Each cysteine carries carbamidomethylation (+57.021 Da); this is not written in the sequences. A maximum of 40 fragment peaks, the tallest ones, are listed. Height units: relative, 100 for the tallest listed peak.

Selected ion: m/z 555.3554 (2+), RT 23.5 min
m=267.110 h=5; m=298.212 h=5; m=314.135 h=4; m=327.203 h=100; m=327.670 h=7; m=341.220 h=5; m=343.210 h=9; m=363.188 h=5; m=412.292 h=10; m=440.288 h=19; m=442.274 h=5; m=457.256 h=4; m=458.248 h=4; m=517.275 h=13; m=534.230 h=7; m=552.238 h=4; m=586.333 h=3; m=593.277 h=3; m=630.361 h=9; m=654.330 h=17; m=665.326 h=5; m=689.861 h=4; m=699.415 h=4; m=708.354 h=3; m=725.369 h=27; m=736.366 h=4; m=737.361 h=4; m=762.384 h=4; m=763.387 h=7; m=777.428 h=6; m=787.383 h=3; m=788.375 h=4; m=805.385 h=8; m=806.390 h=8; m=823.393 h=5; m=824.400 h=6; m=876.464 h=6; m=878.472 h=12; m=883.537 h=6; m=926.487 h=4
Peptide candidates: {"LLALLKDPAR": "90%"}
Precursor mass error: -0.5 ppm | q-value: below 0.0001 | Organism: Myxococcus xanthus | Measured neutral mass: 1108.696 Da | Order not fixed by the main ion series: K6-D7, P8-R10
Peak annotations: {"b3": 298.212, "y3": 343.210, "y8++": 442.274, "y5": 586.333, "y6": 699.415, "y8": 883.537}
Looks chimeric with: TETFLGEVGR (2+), giving y5 517.275, y6 630.361, y7 777.428, y8 878.472

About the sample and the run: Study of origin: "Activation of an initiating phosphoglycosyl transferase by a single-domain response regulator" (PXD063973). The specimen is from Myxococcus xanthus DK 1622. The proteins were cleaved with trypsin. Mass spectrometer: Orbitrap Exploris 480. Fragmentation method: HCD.